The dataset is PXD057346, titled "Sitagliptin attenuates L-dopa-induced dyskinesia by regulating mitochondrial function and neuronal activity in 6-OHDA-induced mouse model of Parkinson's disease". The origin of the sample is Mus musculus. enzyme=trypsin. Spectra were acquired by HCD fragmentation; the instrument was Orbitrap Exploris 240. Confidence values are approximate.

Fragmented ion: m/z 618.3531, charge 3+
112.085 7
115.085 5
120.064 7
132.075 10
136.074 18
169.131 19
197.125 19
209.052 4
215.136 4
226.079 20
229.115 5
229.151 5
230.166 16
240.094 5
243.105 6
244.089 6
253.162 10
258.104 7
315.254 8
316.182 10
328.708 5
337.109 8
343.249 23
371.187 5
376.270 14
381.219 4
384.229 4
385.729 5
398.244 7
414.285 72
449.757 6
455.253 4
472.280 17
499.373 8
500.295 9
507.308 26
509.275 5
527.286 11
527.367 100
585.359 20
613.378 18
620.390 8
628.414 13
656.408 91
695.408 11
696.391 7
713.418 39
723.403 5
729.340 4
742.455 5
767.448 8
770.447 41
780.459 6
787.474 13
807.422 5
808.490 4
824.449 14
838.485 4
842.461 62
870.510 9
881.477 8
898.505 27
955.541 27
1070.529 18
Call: (tmt)-IALENQLEQLRPVT (almost certain)
Formula: C79[13C]4H142N21[15N]O25
Calculated monoisotopic mass: 1852.0621 Da
Error: -13.3 ppm
Bonds covered: 12 of 13
Protein: RalBP1-associated Eps domain-containing protein 2 (Reps2, Q80XA6)
Organism: Mus musculus
Measured neutral mass: 1852.037 Da
Cleavage: one end was not made by the enzyme
Stretches of unproven order: P12-V13
Marked peaks:
112.085 7 R-NH3 immonium
115.085 5 ?
120.064 7 y1
132.075 10 ?
136.074 18 ?
169.131 19 int. PV-CO
197.125 19 int. PV
209.052 4 ?
215.136 4 ?
226.079 20 int. EN-H2O
229.115 5 ?
229.151 5 ?
230.166 16 tag ion
240.094 5 int. EQ-H2O
243.105 6 int. NQ
244.089 6 int. EN
253.162 10 ?
258.104 7 int. EQ
315.254 8 a1
316.182 10 y3
328.708 5 ?
337.109 8 ?
343.249 23 b1
371.187 5 int. QLE
376.270 14 ?
381.219 4 ?
384.229 4 ?
385.729 5 ?
398.244 7 int. QLR
414.285 72 b2
449.757 6 ?
455.253 4 y4-NH3
472.280 17 y4
499.373 8 a3
500.295 9 ?
507.308 26 ?
509.275 5 ?
527.286 11 int. EQLR
527.367 100 b3
585.359 20 y5
613.378 18 ?
620.390 8 ?
628.414 13 a4
656.408 91 b4
695.408 11 y6-H2O
696.391 7 y6-NH3
713.418 39 y6
723.403 5 ?
729.340 4 ?
742.455 5 a5
767.448 8 ?
770.447 41 b5
780.459 6 ?
787.474 13 ?
807.422 5 ?
808.490 4 ?
824.449 14 y7-H2O
838.485 4 ?
842.461 62 y7
870.510 9 a6
881.477 8 b6-NH3
898.505 27 b6
955.541 27 y8
1070.529 18 ?